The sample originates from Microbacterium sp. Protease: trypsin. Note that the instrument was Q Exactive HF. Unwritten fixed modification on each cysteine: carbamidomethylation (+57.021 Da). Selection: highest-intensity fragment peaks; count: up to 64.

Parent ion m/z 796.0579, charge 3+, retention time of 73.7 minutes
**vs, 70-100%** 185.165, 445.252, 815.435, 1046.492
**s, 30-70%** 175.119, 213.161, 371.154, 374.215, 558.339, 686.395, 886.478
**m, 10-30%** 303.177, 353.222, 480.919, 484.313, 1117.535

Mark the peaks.
y1: 175.119
y3: 303.177
y4: 374.215
y5: 445.252
y6: 558.339
y7: 686.395
y8: 815.435
y9: 886.478
y10: 1046.492
y11: 1117.535
b2: 213.161
b5: 484.313
a2: 185.165
internal-PGTD: 371.154

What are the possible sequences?
VLGLTPGTDPCSAACAEQLAAGAR
Confidence: 0.99

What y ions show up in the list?
y1, y3, y4, y5, y6, y7, y8, y9, y10 and y11.

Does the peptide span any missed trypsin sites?
None present.

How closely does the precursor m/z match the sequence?
Computed m/z 796.0545, giving +4.3 ppm error.